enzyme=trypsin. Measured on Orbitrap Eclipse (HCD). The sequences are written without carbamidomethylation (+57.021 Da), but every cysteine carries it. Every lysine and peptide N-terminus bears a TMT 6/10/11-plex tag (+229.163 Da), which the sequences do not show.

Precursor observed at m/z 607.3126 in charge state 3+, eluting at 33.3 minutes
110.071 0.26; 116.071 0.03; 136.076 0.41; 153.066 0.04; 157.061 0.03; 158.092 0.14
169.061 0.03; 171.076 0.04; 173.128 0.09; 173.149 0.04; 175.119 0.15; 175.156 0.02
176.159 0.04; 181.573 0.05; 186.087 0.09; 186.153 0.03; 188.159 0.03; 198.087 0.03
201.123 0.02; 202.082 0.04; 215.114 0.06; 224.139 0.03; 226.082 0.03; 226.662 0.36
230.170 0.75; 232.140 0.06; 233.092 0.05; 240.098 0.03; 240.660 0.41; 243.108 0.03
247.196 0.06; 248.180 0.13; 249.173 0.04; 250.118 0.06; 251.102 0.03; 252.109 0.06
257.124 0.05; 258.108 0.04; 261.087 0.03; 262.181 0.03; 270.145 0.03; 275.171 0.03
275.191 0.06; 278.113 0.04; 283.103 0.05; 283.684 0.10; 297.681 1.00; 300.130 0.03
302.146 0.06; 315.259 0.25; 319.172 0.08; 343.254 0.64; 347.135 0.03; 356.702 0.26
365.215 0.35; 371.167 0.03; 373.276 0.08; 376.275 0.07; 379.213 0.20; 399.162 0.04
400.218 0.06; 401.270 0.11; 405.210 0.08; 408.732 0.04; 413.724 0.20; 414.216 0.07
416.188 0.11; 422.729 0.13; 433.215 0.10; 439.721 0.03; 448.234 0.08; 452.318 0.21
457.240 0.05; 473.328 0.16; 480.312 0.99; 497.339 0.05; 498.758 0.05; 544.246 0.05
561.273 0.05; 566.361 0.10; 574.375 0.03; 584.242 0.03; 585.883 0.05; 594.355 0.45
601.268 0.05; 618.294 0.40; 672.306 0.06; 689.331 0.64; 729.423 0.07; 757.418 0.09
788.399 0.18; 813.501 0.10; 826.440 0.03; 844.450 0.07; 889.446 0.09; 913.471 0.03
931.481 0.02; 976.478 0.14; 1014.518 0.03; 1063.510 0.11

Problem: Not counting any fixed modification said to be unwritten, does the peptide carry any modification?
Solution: No, none.

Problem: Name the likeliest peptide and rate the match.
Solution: {"LHNYSSTVAGQNSGR": 0.99}

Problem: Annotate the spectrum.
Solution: y1 +R at 175.119, y2 +G at 232.140, y3 +S at 319.172, y4 +N at 433.215, y5 +Q at 561.273, y6 +G at 618.294, y7 +A at 689.331, y8 +V at 788.399, y9 +T at 889.446, y10 +S at 976.478, y11 +S at 1063.510, b1 +L at 343.254, b2 +H at 480.312, b2^2 at 240.660, b3 +N at 594.355, b3^2 at 297.681, b4 +Y at 757.418, b4^2 at 379.213, b5 +S at 844.450, b5^2 at 422.729, b6 +S at 931.481, y1-17 at 158.092, y2-17 at 215.114, y3-17 at 302.146, y4-17 at 416.188, y5-17 at 544.246, y6-17 at 601.268, y7-17 at 672.306, b5-18 at 826.440, b5-18^2 at 413.724, b5-17^2 at 414.216, b6-18 at 913.471, b6-18^2 at 457.240, b7-18 at 1014.518, a1 at 315.259, a2 at 452.318, a3 at 566.361, a4 at 729.423, int TV-28 at 173.128, int GQ at 186.087, int TV at 201.123, int NS at 202.082, int YS-18 at 233.092, int QN at 243.108, int NY-28 at 250.118, int YS at 251.102, int HN at 252.109, int AGQ at 257.124, int NY at 278.113, int GQN at 300.130, int AGQN at 371.167, immonium H at 110.071, immonium Y at 136.076, tag ion at 230.170

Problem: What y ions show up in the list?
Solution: y1, y2, y3, y4, y5, y6, y7, y8, y9, y10 and y11.